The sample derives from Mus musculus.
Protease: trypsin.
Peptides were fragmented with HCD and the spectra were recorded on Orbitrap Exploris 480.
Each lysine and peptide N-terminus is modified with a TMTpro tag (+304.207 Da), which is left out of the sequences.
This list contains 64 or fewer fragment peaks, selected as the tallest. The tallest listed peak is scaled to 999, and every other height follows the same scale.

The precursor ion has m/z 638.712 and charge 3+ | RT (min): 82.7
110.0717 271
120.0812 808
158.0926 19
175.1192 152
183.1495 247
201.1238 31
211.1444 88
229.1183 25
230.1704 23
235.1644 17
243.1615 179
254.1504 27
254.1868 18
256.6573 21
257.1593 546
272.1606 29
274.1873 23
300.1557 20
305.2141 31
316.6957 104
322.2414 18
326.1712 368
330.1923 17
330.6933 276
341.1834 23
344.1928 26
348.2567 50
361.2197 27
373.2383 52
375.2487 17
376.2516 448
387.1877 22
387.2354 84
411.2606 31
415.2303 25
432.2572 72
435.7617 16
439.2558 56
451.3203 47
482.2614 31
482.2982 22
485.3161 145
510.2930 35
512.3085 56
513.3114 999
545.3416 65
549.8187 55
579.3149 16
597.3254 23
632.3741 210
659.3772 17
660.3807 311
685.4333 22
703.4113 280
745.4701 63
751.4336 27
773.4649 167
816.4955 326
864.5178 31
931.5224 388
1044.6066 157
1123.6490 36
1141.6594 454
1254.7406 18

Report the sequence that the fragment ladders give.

Precursor at m/z 638.712 and 3+, hence neutral mass 1913.114 Da.

y ladder as read from the C-terminus, with water plus a proton (19.018) as the base:
y1 175.1192: +156.1014 = R
y2 274.1873: +99.0681 = V
y3 361.2197: +87.0324 = S
y4 432.2572: +71.0375 = A
y5 545.3416: +113.0844 = L/I
y6 632.3741: +87.0325 = S
y7 703.4113: +71.0372 = A
y8 816.4955: +113.0842 = L/I
y9 931.5224: +115.0269 = D
y10 1044.6066: +113.0842 = L/I
y11 1141.6594: +97.0528 = P
y12 1254.7406: +113.0812 = L/I
Taking the last y ion from MH+ leaves 659.38 = unidentified residues

Reading from the N-terminal end, the b series starts at a proton (1.007):
b1 376.2516: +375.2443 = A with the terminal +304.21
b2 513.3114: +137.0598 = H
b3 660.3807: +147.0693 = F
b4 773.4649: +113.0842 = L/I

The match is AHFLPLDLASLASVR (calculated mass 1913.106 Da). The ladders do not distinguish L from I.

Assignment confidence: 99%
Assigned peaks: 175.1192 (y1); 274.1873 (y2); 361.2197 (y3); 432.2572 (y4); 545.3416 (y5); 632.3741 (y6); 703.4113 (y7); 816.4955 (y8); 931.5224 (y9); 1044.6066 (y10); 1141.6594 (y11); 1254.7406 (y12); 376.2516 (b1); 513.3114 (b2); 257.1593 (b2 2+); 660.3807 (b3); 330.6933 (b3 2+); 773.4649 (b4); 387.2354 (b4 2+); 435.7617 (b5 2+); 549.8187 (b7 2+); 158.0926 (y1-NH3); 344.1928 (y3-NH3); 415.2303 (y4-NH3); 1123.6490 (y11-H2O); 348.2567 (a1); 485.3161 (a2); 745.4701 (a4); 183.1495 (int(LP-CO)); 201.1238 (int(SL)); 211.1444 (int(LP)); 229.1183 (int(LD)); 254.1504 (int(LAS-H2O)); 272.1606 (int(LAS)); 300.1557 (int(DLA)); 326.1712 (int(PLD)); 387.1877 (int(DLAS)); 439.2558 (int(LPLD)); 510.2930 (int(PLDLA)); 597.3254 (int(PLDLAS)); 110.0717 (immonium H); 120.0812 (immonium F); 305.2141 (whole tag)